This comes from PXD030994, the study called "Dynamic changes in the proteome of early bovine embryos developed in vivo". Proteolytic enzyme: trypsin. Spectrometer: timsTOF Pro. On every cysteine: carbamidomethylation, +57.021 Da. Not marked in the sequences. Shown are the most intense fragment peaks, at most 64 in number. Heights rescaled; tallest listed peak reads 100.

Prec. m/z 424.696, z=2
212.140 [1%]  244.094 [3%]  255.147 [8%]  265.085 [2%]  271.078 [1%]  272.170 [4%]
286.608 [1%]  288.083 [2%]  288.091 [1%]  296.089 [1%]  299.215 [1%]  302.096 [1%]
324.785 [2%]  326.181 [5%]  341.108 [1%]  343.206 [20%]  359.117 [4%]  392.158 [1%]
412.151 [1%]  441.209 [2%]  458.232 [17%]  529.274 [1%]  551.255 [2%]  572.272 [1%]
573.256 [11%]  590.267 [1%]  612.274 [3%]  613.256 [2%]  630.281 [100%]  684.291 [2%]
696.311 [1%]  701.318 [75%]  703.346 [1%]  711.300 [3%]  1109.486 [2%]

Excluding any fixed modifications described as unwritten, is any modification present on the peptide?
No modifications to list.

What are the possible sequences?
FDGAEGPR, probability 0.99

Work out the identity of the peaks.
[(244.094, "internal DGA"), (255.147, "y2-NH3"), (272.170, "y2"), (441.209, "y4-NH3"), (458.232, "y4"), (529.274, "y5"), (684.291, "y7-NH3"), (701.318, "y7")]